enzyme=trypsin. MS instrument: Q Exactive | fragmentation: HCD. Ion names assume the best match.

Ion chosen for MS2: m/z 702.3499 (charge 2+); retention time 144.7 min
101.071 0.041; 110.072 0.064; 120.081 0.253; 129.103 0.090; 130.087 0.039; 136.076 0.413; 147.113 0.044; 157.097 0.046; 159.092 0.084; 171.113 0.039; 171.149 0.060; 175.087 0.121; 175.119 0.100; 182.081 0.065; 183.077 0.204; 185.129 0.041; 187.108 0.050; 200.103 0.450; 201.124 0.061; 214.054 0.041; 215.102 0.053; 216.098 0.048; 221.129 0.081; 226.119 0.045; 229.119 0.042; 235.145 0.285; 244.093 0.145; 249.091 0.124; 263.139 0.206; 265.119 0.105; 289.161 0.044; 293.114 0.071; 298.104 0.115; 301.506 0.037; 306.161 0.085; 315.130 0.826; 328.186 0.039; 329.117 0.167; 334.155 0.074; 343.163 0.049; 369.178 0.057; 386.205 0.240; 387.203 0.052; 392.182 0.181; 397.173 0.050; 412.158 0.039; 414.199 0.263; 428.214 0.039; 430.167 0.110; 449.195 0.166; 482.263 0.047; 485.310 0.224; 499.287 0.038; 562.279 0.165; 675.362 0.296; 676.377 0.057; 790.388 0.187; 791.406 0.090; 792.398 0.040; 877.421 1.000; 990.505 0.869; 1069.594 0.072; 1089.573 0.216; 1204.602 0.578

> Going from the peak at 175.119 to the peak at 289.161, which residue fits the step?
That is a gap of 114.042, so it matches asparagine (N) (residue mass 114.043).

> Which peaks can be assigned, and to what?
imm(Q) (101.071), y1+ (175.119), b2-NH3+ (183.077), int. DV-CO (187.108), b2+ (200.103), int. IS (201.124), int. DV (215.102), int. QD-CO (216.098), int. DL (229.119), int. QD (244.093), y2+ (289.161), b3-NH3+ (298.104), b3+ (315.130), int. DVI (328.186), int. QDV (343.163), a4+ (386.205), b4-NH3+ (397.173), b4+ (414.199), y3+ (449.195), y4+ (562.279), y5+ (675.362), y6+ (790.388), y7+ (877.421), y8+ (990.505), y9+ (1089.573), y10+ (1204.602)

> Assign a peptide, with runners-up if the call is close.
* AQDVISDLLC(cam)NR - confident

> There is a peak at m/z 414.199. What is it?
Peak at m/z 414.199, assigned b4+: the first 4 residues (AQDV), charge 1+.

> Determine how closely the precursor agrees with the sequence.
The error is -1.6 ppm relative to the theoretical m/z of 702.3510.

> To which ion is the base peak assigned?
The ion observed at m/z 877.421 is y7+. It represents the last 7 residues (SDLLCNR), charge 1+.